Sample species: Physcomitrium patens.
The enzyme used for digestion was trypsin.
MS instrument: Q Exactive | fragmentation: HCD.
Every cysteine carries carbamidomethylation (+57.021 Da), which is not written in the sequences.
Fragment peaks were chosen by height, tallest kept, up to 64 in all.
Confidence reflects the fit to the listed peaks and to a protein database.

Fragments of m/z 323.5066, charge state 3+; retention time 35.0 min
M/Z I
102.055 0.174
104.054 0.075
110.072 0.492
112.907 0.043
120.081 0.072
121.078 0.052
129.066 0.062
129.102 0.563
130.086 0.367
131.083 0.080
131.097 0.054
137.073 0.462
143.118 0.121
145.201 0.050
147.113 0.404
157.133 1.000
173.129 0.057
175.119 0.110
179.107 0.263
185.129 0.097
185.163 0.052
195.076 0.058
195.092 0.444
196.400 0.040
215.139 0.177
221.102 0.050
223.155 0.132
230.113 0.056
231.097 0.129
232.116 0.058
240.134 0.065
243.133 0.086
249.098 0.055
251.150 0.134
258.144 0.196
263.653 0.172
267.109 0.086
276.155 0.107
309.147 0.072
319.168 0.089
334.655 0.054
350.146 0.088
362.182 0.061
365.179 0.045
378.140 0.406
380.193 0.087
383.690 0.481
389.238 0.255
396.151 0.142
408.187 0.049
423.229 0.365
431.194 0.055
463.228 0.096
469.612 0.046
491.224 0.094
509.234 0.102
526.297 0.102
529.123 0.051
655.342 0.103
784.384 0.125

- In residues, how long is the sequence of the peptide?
  8 residues in total.

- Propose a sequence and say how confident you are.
  1) AIEEHIEK | confident

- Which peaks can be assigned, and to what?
  * 102.055 = imm E
* 110.072 = imm H
* 129.102 = y(1)-H2O+
* 130.086 = y(1)-NH3+
* 147.113 = y(1)+
* 157.133 = a(2)+
* 185.129 = b(2)+
* 215.139 = int(IE-CO)
* 223.155 = int(HI-CO)
* 243.133 = int(IE)
* 249.098 = int(EH-H2O)
* 251.150 = int(HI)
* 258.144 = y(2)-H2O+
* 263.653 = y(4)++
* 267.109 = int(EH)
* 276.155 = y(2)+
* 319.168 = y(5)-H2O++
* 362.182 = int(EHI-H2O)
* 378.140 = int(EEH-H2O)
* 380.193 = int(EHI)
* 383.690 = y(6)-H2O++
* 389.238 = y(3)+
* 396.151 = int(EEH)
* 509.234 = int(IEEH)
* 526.297 = y(4)+
* 655.342 = y(5)+
* 784.384 = y(6)+